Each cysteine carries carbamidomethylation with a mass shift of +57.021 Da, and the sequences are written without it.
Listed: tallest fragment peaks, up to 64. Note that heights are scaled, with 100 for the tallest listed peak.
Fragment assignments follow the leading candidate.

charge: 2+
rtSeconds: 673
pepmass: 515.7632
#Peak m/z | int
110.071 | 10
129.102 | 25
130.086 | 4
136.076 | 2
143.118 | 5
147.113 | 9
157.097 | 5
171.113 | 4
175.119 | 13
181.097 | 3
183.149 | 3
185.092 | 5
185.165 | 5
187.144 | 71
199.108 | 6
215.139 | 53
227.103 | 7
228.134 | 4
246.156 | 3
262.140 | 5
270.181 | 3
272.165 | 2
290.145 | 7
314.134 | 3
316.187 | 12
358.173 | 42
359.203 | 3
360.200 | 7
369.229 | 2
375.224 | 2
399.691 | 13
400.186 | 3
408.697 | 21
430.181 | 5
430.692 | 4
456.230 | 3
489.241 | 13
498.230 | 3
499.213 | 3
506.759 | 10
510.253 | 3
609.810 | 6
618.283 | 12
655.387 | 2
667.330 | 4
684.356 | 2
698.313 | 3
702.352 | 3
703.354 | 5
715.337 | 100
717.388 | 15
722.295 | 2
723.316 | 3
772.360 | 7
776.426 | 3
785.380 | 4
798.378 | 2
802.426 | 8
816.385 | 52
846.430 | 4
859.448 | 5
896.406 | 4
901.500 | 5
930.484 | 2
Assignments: int. TP-CO = 171.113 | y1 = 175.119 | int. TP-H2O = 181.097 | a2 = 187.144 | int. TP = 199.108 | b2 = 215.139 | int. PE = 227.103 | b3 = 316.187 | y6^2 = 358.173 | y3 = 360.200 | y7-H2O^2 = 399.691 | y7-NH3^2 = 400.186 | y7^2 = 408.697 | y8-H2O^2 = 456.230 | y4 = 489.241 | precursor-H2O^2 = 506.759 | y5 = 618.283 | y6-NH3 = 698.313 | y6 = 715.337 | y7-H2O = 798.378 | y7 = 816.385
Plausible peptides:
#1 TLTPEEGQR [0.99]
Theoretical neutral mass: 1029.5091 Da
Matched intensity: 68%
Bonds covered: 6 of 8
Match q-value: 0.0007
Taxon: Mus musculus
Measured neutral mass: 1029.512 Da

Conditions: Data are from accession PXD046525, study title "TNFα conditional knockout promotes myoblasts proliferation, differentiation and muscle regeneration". The biological source of the sample is Mus musculus. Sample conditions: material: primary myoblasts; genotype: floxed control (Tnf flox); time: 2 days differentiation; extract: cytoplasmic protein fraction. Proteins were digested with trypsin. Fragmentation was carried out by HCD, with Orbitrap Exploris 480 as the instrument.